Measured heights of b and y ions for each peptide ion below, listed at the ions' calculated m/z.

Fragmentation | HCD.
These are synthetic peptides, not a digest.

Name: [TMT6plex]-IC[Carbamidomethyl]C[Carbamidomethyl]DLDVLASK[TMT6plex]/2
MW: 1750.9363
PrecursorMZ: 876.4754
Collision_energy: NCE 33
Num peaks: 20
343.254 43 b1+
376.276 31 y1+
463.308 47 y2+
503.285 17 b2+
534.345 49 y3+
647.429 32 y4+
663.316 6 b3+
746.497 56 y5+
778.343 61 b4+
861.524 21 y6+
891.427 15 b5+
974.608 38 y7+
1006.453 100 b6+
1089.635 9 y8+
1105.522 39 b7+
1218.606 37 b8+
1249.666 10 y9+
1289.643 24 b9+
1376.675 10 b10+
1409.697 30 y10+

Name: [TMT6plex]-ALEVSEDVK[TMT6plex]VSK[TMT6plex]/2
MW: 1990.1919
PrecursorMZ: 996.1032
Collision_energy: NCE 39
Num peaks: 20
301.207 93 b1+
376.276 31 y1+
414.291 50 b2+
463.308 37 y2+
543.334 100 b3+
562.376 20 y3+
642.402 29 b4+
715.419 8 b9++
729.434 13 b5+
764.953 3 b10++
858.477 8 b6+
919.634 18 y4+
973.504 57 b7+
1018.703 24 y5+
1072.572 16 b8+
1133.729 10 y6+
1349.804 10 y8+
1429.830 13 b9+
1448.872 6 y9+
1528.899 4 b10+

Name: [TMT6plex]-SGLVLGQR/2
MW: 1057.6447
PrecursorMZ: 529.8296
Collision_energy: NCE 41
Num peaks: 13
175.119 78 y1+
303.178 6 y2+
317.202 13 b1+
360.199 12 y3+
374.224 24 b2+
473.283 13 y4+
487.308 100 b3+
572.352 10 y5+
586.376 100 b4+
685.436 3 y6+
699.460 23 b5+
742.457 13 y7+
756.482 17 b6+

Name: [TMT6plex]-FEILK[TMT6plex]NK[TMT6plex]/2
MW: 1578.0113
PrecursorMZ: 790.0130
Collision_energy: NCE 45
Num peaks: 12
376.276 30 y1+
377.239 32 b1+
490.319 27 y2+
506.281 100 b2+
619.365 43 b3+
732.449 24 b4+
847.577 13 y3+
960.661 11 y4+
1073.745 6 y5+
1089.707 7 b5+
1202.787 5 y6+
1203.750 6 b6+